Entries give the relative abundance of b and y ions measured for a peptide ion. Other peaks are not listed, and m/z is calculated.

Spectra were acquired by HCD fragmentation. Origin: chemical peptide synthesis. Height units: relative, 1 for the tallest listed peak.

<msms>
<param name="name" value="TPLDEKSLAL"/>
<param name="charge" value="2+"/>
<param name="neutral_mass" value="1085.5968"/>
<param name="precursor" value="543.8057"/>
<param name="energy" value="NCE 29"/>
<ms2>
  <peak mz="132.102" intensity="0.25" assignment="y(1)"/>
  <peak mz="199.108" intensity="0.22" assignment="b(2)"/>
  <peak mz="203.139" intensity="0.43" assignment="y(2)"/>
  <peak mz="312.192" intensity="0.10" assignment="b(3)"/>
  <peak mz="316.223" intensity="0.03" assignment="y(3)"/>
  <peak mz="427.219" intensity="0.08" assignment="b(4)"/>
  <peak mz="444.755" intensity="0.03" assignment="y(8)^2+"/>
  <peak mz="493.282" intensity="1.00" assignment="y(9)^2+"/>
  <peak mz="531.350" intensity="0.06" assignment="y(5)"/>
  <peak mz="556.261" intensity="0.06" assignment="b(5)"/>
  <peak mz="660.393" intensity="0.11" assignment="y(6)"/>
  <peak mz="684.356" intensity="0.06" assignment="b(6)"/>
  <peak mz="775.420" intensity="0.39" assignment="y(7)"/>
  <peak mz="884.472" intensity="0.14" assignment="b(8)"/>
  <peak mz="888.504" intensity="0.32" assignment="y(8)"/>
  <peak mz="955.509" intensity="0.17" assignment="b(9)"/>
  <peak mz="985.556" intensity="0.06" assignment="y(9)"/>
</ms2>
</msms>

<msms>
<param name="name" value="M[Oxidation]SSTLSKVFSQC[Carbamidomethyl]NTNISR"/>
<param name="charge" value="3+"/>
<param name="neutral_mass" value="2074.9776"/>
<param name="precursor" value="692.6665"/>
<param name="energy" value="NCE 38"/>
<ms2>
  <peak mz="175.119" intensity="0.74" assignment="y(1)"/>
  <peak mz="235.075" intensity="0.71" assignment="b(2)"/>
  <peak mz="262.151" intensity="0.41" assignment="y(2)"/>
  <peak mz="375.235" intensity="0.22" assignment="y(3)"/>
  <peak mz="489.278" intensity="0.37" assignment="y(4)"/>
  <peak mz="590.326" intensity="0.42" assignment="y(5)"/>
  <peak mz="704.369" intensity="0.58" assignment="y(6)"/>
  <peak mz="727.364" intensity="0.07" assignment="y(12)^2+"/>
  <peak mz="864.399" intensity="0.88" assignment="y(7)"/>
  <peak mz="992.458" intensity="0.34" assignment="y(8)"/>
  <peak mz="1079.490" intensity="0.73" assignment="y(9)"/>
  <peak mz="1226.558" intensity="1.00" assignment="y(10)"/>
  <peak mz="1325.627" intensity="0.49" assignment="y(11)"/>
</ms2>
</msms>

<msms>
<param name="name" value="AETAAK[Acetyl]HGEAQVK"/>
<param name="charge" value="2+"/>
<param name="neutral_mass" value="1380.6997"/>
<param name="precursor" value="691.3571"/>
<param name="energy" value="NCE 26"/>
<ms2>
  <peak mz="147.113" intensity="0.25" assignment="y(1)"/>
  <peak mz="201.087" intensity="0.08" assignment="b(2)"/>
  <peak mz="246.181" intensity="0.22" assignment="y(2)"/>
  <peak mz="302.135" intensity="0.12" assignment="b(3)"/>
  <peak mz="373.172" intensity="0.05" assignment="b(4)"/>
  <peak mz="444.209" intensity="0.14" assignment="b(5)"/>
  <peak mz="445.277" intensity="0.20" assignment="y(4)"/>
  <peak mz="469.756" intensity="0.06" assignment="y(8)^2+"/>
  <peak mz="505.275" intensity="0.19" assignment="y(9)^2+"/>
  <peak mz="540.793" intensity="0.24" assignment="y(10)^2+"/>
  <peak mz="568.770" intensity="0.30" assignment="b(11)^2+"/>
  <peak mz="591.317" intensity="1.00" assignment="y(11)^2+"/>
  <peak mz="614.314" intensity="0.24" assignment="b(6)"/>
  <peak mz="618.304" intensity="0.08" assignment="b(12)^2+"/>
  <peak mz="631.341" intensity="0.43" assignment="y(6)"/>
  <peak mz="655.839" intensity="0.13" assignment="y(12)^2+"/>
  <peak mz="751.373" intensity="0.27" assignment="b(7)"/>
  <peak mz="768.400" intensity="0.73" assignment="y(7)"/>
  <peak mz="808.395" intensity="0.05" assignment="b(8)"/>
  <peak mz="937.437" intensity="0.21" assignment="b(9)"/>
  <peak mz="938.505" intensity="0.31" assignment="y(8)"/>
  <peak mz="1008.474" intensity="0.15" assignment="b(10)"/>
  <peak mz="1009.543" intensity="0.35" assignment="y(9)"/>
  <peak mz="1080.580" intensity="0.16" assignment="y(10)"/>
  <peak mz="1136.533" intensity="0.36" assignment="b(11)"/>
  <peak mz="1181.627" intensity="0.15" assignment="y(11)"/>
  <peak mz="1235.601" intensity="0.33" assignment="b(12)"/>
</ms2>
</msms>

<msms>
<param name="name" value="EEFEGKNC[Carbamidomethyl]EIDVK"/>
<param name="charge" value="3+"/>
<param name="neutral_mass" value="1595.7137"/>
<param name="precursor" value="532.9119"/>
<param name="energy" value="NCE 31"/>
<ms2>
  <peak mz="147.113" intensity="0.35" assignment="y(1)"/>
  <peak mz="246.181" intensity="1.00" assignment="y(2)"/>
  <peak mz="259.092" intensity="0.17" assignment="b(2)"/>
  <peak mz="361.208" intensity="0.17" assignment="y(3)"/>
  <peak mz="382.186" intensity="0.02" assignment="y(6)^2+"/>
  <peak mz="474.292" intensity="0.17" assignment="y(4)"/>
  <peak mz="503.255" intensity="0.09" assignment="y(8)^2+"/>
  <peak mz="531.766" intensity="0.72" assignment="y(9)^2+"/>
  <peak mz="596.287" intensity="0.33" assignment="y(10)^2+"/>
  <peak mz="603.335" intensity="0.11" assignment="y(5)"/>
  <peak mz="669.822" intensity="0.39" assignment="y(11)^2+"/>
  <peak mz="734.343" intensity="0.04" assignment="y(12)^2+"/>
  <peak mz="763.365" intensity="0.12" assignment="y(6)"/>
  <peak mz="877.408" intensity="0.29" assignment="y(7)"/>
  <peak mz="1005.503" intensity="0.02" assignment="y(8)"/>
  <peak mz="1062.525" intensity="0.07" assignment="y(9)"/>
</ms2>
</msms>

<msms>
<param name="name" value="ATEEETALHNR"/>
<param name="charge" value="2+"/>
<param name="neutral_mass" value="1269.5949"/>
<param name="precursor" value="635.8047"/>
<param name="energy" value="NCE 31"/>
<ms2>
  <peak mz="173.092" intensity="0.33" assignment="b(2)"/>
  <peak mz="175.119" intensity="0.20" assignment="y(1)"/>
  <peak mz="289.162" intensity="0.37" assignment="y(2)"/>
  <peak mz="302.135" intensity="0.14" assignment="b(3)"/>
  <peak mz="356.198" intensity="0.07" assignment="y(6)^2+"/>
  <peak mz="420.720" intensity="0.08" assignment="y(7)^2+"/>
  <peak mz="426.221" intensity="0.74" assignment="y(3)"/>
  <peak mz="431.177" intensity="0.17" assignment="b(4)"/>
  <peak mz="485.241" intensity="0.25" assignment="y(8)^2+"/>
  <peak mz="539.305" intensity="0.54" assignment="y(4)"/>
  <peak mz="549.762" intensity="0.54" assignment="y(9)^2+"/>
  <peak mz="560.220" intensity="0.10" assignment="b(5)"/>
  <peak mz="600.286" intensity="0.47" assignment="y(10)^2+"/>
  <peak mz="610.342" intensity="0.62" assignment="y(5)"/>
  <peak mz="661.268" intensity="0.05" assignment="b(6)"/>
  <peak mz="711.390" intensity="1.00" assignment="y(6)"/>
  <peak mz="732.305" intensity="0.05" assignment="b(7)"/>
  <peak mz="840.432" intensity="0.77" assignment="y(7)"/>
  <peak mz="845.389" intensity="0.03" assignment="b(8)"/>
  <peak mz="969.475" intensity="0.64" assignment="y(8)"/>
  <peak mz="982.448" intensity="0.06" assignment="b(9)"/>
  <peak mz="1098.517" intensity="0.46" assignment="y(9)"/>
  <peak mz="1199.565" intensity="0.02" assignment="y(10)"/>
</ms2>
</msms>

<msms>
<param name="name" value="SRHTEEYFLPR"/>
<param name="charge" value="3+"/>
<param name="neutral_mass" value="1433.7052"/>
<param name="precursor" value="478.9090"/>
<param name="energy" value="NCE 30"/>
<ms2>
  <peak mz="175.119" intensity="0.15" assignment="y(1)"/>
  <peak mz="191.103" intensity="0.06" assignment="b(3)^2+"/>
  <peak mz="241.627" intensity="0.15" assignment="b(4)^2+"/>
  <peak mz="244.140" intensity="0.12" assignment="b(2)"/>
  <peak mz="266.666" intensity="0.02" assignment="y(4)^2+"/>
  <peak mz="272.172" intensity="0.48" assignment="y(2)"/>
  <peak mz="306.148" intensity="0.36" assignment="b(5)^2+"/>
  <peak mz="348.197" intensity="0.02" assignment="y(5)^2+"/>
  <peak mz="370.670" intensity="0.50" assignment="b(6)^2+"/>
  <peak mz="381.199" intensity="0.26" assignment="b(3)"/>
  <peak mz="385.256" intensity="0.44" assignment="y(3)"/>
  <peak mz="452.201" intensity="0.16" assignment="b(7)^2+"/>
  <peak mz="482.247" intensity="0.10" assignment="b(4)"/>
  <peak mz="525.736" intensity="0.03" assignment="b(8)^2+"/>
  <peak mz="532.324" intensity="1.00" assignment="y(4)"/>
  <peak mz="611.290" intensity="0.20" assignment="b(5)"/>
  <peak mz="695.388" intensity="0.52" assignment="y(5)"/>
  <peak mz="740.332" intensity="0.50" assignment="b(6)"/>
  <peak mz="824.430" intensity="0.33" assignment="y(6)"/>
  <peak mz="903.396" intensity="0.16" assignment="b(7)"/>
  <peak mz="953.473" intensity="0.06" assignment="y(7)"/>
  <peak mz="1050.464" intensity="0.06" assignment="b(8)"/>
</ms2>
</msms>

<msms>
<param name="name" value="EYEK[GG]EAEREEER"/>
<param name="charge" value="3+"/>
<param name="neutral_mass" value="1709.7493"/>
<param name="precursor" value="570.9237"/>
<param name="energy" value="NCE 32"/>
<ms2>
  <peak mz="175.119" intensity="0.17" assignment="y(1)"/>
  <peak mz="293.113" intensity="0.06" assignment="b(2)"/>
  <peak mz="304.162" intensity="0.10" assignment="y(2)"/>
  <peak mz="359.678" intensity="0.10" assignment="y(5)^2+"/>
  <peak mz="424.199" intensity="0.10" assignment="y(6)^2+"/>
  <peak mz="433.204" intensity="0.04" assignment="y(3)"/>
  <peak mz="459.717" intensity="0.48" assignment="y(7)^2+"/>
  <peak mz="524.239" intensity="0.96" assignment="y(8)^2+"/>
  <peak mz="562.247" intensity="0.06" assignment="y(4)"/>
  <peak mz="645.308" intensity="0.62" assignment="y(9)^2+"/>
  <peak mz="709.829" intensity="1.00" assignment="y(10)^2+"/>
  <peak mz="768.826" intensity="0.01" assignment="b(11)^2+"/>
  <peak mz="791.361" intensity="0.16" assignment="y(11)^2+"/>
</ms2>
</msms>

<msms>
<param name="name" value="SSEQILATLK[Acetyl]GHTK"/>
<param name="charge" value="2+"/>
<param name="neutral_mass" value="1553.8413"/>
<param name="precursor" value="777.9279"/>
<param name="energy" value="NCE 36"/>
<ms2>
  <peak mz="147.113" intensity="0.07" assignment="y(1)"/>
  <peak mz="175.071" intensity="0.18" assignment="b(2)"/>
  <peak mz="248.160" intensity="0.15" assignment="y(2)"/>
  <peak mz="304.114" intensity="0.23" assignment="b(3)"/>
  <peak mz="385.219" intensity="0.28" assignment="y(3)"/>
  <peak mz="432.173" intensity="0.60" assignment="b(4)"/>
  <peak mz="442.241" intensity="0.60" assignment="y(4)"/>
  <peak mz="545.257" intensity="0.20" assignment="b(5)"/>
  <peak mz="612.346" intensity="0.46" assignment="y(5)"/>
  <peak mz="658.341" intensity="0.02" assignment="b(6)"/>
  <peak mz="725.430" intensity="0.25" assignment="y(6)"/>
  <peak mz="826.478" intensity="0.53" assignment="y(7)"/>
  <peak mz="897.515" intensity="0.84" assignment="y(8)"/>
  <peak mz="1010.599" intensity="1.00" assignment="y(9)"/>
  <peak mz="1123.683" intensity="0.32" assignment="y(10)"/>
  <peak mz="1380.785" intensity="0.02" assignment="y(12)"/>
</ms2>
</msms>

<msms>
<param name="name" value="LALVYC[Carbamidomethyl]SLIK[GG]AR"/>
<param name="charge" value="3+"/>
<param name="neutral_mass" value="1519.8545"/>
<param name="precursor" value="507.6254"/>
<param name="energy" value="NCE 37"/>
<ms2>
  <peak mz="175.119" intensity="0.20" assignment="y(1)"/>
  <peak mz="185.128" intensity="0.68" assignment="b(2)"/>
  <peak mz="246.156" intensity="0.22" assignment="y(2)"/>
  <peak mz="298.213" intensity="0.24" assignment="b(3)"/>
  <peak mz="301.193" intensity="0.05" assignment="y(4)^2+"/>
  <peak mz="397.281" intensity="0.13" assignment="b(4)"/>
  <peak mz="481.266" intensity="0.06" assignment="y(7)^2+"/>
  <peak mz="488.294" intensity="0.74" assignment="y(3)"/>
  <peak mz="560.344" intensity="0.03" assignment="b(5)"/>
  <peak mz="562.798" intensity="0.04" assignment="y(8)^2+"/>
  <peak mz="601.378" intensity="1.00" assignment="y(4)"/>
  <peak mz="714.462" intensity="0.34" assignment="y(5)"/>
  <peak mz="801.494" intensity="0.99" assignment="y(6)"/>
  <peak mz="961.525" intensity="0.65" assignment="y(7)"/>
  <peak mz="1124.588" intensity="0.61" assignment="y(8)"/>
  <peak mz="1223.656" intensity="0.07" assignment="y(9)"/>
</ms2>
</msms>

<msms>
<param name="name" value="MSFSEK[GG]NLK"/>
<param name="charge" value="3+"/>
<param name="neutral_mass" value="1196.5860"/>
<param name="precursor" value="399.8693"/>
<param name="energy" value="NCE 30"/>
<ms2>
  <peak mz="147.113" intensity="0.44" assignment="y(1)"/>
  <peak mz="219.080" intensity="0.21" assignment="b(2)"/>
  <peak mz="260.197" intensity="0.19" assignment="y(2)"/>
  <peak mz="366.148" intensity="0.03" assignment="b(3)"/>
  <peak mz="374.240" intensity="0.33" assignment="y(3)"/>
  <peak mz="416.730" intensity="0.11" assignment="y(6)^2+"/>
  <peak mz="490.264" intensity="0.09" assignment="y(7)^2+"/>
  <peak mz="533.780" intensity="0.07" assignment="y(8)^2+"/>
  <peak mz="616.378" intensity="0.30" assignment="y(4)"/>
  <peak mz="745.420" intensity="0.23" assignment="y(5)"/>
  <peak mz="832.452" intensity="1.00" assignment="y(6)"/>
</ms2>
</msms>

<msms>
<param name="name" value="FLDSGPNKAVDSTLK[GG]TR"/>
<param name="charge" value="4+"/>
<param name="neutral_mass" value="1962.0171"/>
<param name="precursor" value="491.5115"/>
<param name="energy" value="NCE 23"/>
<ms2>
  <peak mz="175.119" intensity="0.04" assignment="y(1)"/>
  <peak mz="259.656" intensity="0.09" assignment="y(3)^2+"/>
  <peak mz="261.160" intensity="0.30" assignment="b(2)"/>
  <peak mz="276.167" intensity="0.24" assignment="y(2)"/>
  <peak mz="316.198" intensity="0.18" assignment="y(4)^2+"/>
  <peak mz="366.722" intensity="0.09" assignment="y(5)^2+"/>
  <peak mz="376.187" intensity="0.06" assignment="b(3)"/>
  <peak mz="410.238" intensity="0.14" assignment="y(6)^2+"/>
  <peak mz="465.738" intensity="0.03" assignment="b(9)^2+"/>
  <peak mz="467.751" intensity="0.05" assignment="y(7)^2+"/>
  <peak mz="500.942" intensity="0.04" assignment="y(13)^3+"/>
  <peak mz="515.272" intensity="0.03" assignment="b(10)^2+"/>
  <peak mz="517.285" intensity="0.03" assignment="y(8)^2+"/>
  <peak mz="518.305" intensity="0.68" assignment="y(3)"/>
  <peak mz="529.953" intensity="0.10" assignment="y(14)^3+"/>
  <peak mz="568.295" intensity="1.00" assignment="y(15)^3+"/>
  <peak mz="572.785" intensity="0.14" assignment="b(11)^2+"/>
  <peak mz="605.990" intensity="0.28" assignment="y(16)^3+"/>
  <peak mz="616.301" intensity="0.12" assignment="b(12)^2+"/>
  <peak mz="631.389" intensity="0.38" assignment="y(4)"/>
  <peak mz="666.825" intensity="0.07" assignment="b(13)^2+"/>
  <peak mz="722.399" intensity="0.06" assignment="y(12)^2+"/>
  <peak mz="732.436" intensity="0.05" assignment="y(5)"/>
  <peak mz="750.910" intensity="0.09" assignment="y(13)^2+"/>
  <peak mz="794.426" intensity="0.08" assignment="y(14)^2+"/>
  <peak mz="819.468" intensity="0.06" assignment="y(6)"/>
  <peak mz="934.495" intensity="0.07" assignment="y(7)"/>
</ms2>
</msms>

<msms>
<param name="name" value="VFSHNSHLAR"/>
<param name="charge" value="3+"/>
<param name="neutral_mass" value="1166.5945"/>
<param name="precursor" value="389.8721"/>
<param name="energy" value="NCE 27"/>
<ms2>
  <peak mz="175.119" intensity="0.10" assignment="y(1)"/>
  <peak mz="246.156" intensity="0.10" assignment="y(2)"/>
  <peak mz="247.144" intensity="0.08" assignment="b(2)"/>
  <peak mz="248.653" intensity="0.03" assignment="y(4)^2+"/>
  <peak mz="292.169" intensity="0.02" assignment="y(5)^2+"/>
  <peak mz="349.191" intensity="0.05" assignment="y(6)^2+"/>
  <peak mz="359.240" intensity="0.14" assignment="y(3)"/>
  <peak mz="417.720" intensity="0.64" assignment="y(7)^2+"/>
  <peak mz="461.236" intensity="1.00" assignment="y(8)^2+"/>
  <peak mz="461.730" intensity="0.41" assignment="b(8)^2+"/>
  <peak mz="496.299" intensity="0.09" assignment="y(4)"/>
  <peak mz="534.770" intensity="0.59" assignment="y(9)^2+"/>
  <peak mz="583.331" intensity="0.25" assignment="y(5)"/>
  <peak mz="697.374" intensity="0.61" assignment="y(6)"/>
  <peak mz="834.433" intensity="0.05" assignment="y(7)"/>
  <peak mz="921.465" intensity="0.01" assignment="y(8)"/>
</ms2>
</msms>

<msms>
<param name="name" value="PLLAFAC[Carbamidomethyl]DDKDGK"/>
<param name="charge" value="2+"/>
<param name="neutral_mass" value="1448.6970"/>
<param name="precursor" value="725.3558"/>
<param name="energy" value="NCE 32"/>
<ms2>
  <peak mz="147.113" intensity="0.14" assignment="y(1)"/>
  <peak mz="204.134" intensity="0.22" assignment="y(2)"/>
  <peak mz="211.144" intensity="1.00" assignment="b(2)"/>
  <peak mz="319.161" intensity="0.09" assignment="y(3)"/>
  <peak mz="324.228" intensity="0.46" assignment="b(3)"/>
  <peak mz="395.265" intensity="0.26" assignment="b(4)"/>
  <peak mz="447.256" intensity="0.15" assignment="y(4)"/>
  <peak mz="528.227" intensity="0.06" assignment="y(9)^2+"/>
  <peak mz="542.334" intensity="0.08" assignment="b(5)"/>
  <peak mz="562.283" intensity="0.16" assignment="y(5)"/>
  <peak mz="563.745" intensity="0.06" assignment="y(10)^2+"/>
  <peak mz="620.287" intensity="0.23" assignment="y(11)^2+"/>
  <peak mz="652.303" intensity="0.04" assignment="b(12)^2+"/>
  <peak mz="676.829" intensity="0.06" assignment="y(12)^2+"/>
  <peak mz="837.341" intensity="0.22" assignment="y(7)"/>
  <peak mz="908.378" intensity="0.45" assignment="y(8)"/>
  <peak mz="1003.455" intensity="0.05" assignment="b(9)"/>
  <peak mz="1055.446" intensity="0.57" assignment="y(9)"/>
  <peak mz="1126.483" intensity="0.62" assignment="y(10)"/>
  <peak mz="1239.567" intensity="0.42" assignment="y(11)"/>
  <peak mz="1246.577" intensity="0.05" assignment="b(11)"/>
  <peak mz="1352.651" intensity="0.11" assignment="y(12)"/>
</ms2>
</msms>